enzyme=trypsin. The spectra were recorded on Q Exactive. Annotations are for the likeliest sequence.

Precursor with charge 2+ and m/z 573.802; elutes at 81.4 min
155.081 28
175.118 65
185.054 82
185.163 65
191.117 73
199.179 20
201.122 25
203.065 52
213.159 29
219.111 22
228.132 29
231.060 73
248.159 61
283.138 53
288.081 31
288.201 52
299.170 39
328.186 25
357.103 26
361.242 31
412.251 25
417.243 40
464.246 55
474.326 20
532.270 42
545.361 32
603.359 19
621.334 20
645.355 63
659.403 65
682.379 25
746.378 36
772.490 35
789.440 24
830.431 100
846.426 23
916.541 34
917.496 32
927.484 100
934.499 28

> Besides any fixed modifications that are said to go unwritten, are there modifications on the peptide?
No, none.

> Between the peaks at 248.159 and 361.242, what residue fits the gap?
A gap of 113.083 fits leucine or isoleucine (L/I), residue mass 113.084.

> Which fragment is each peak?
248.159 y2; 361.242 y3; 474.326 y4; 545.361 y5; 659.403 y6; 772.490 y7; 916.541 y9; 231.060 b2; 288.081 b3; 357.103 b4-18; 203.065 a2; 299.170 internal LNA; 412.251 internal LNAL

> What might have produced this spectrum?
DDGSLNALITK (99%)

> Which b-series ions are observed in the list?
b2 and b3.

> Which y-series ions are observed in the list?
y2, y3, y4, y5, y6, y7 and y9.

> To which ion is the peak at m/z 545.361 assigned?
Ion y5 is the peak at m/z 545.361: the last 5 residues (ALITK), charge 1+.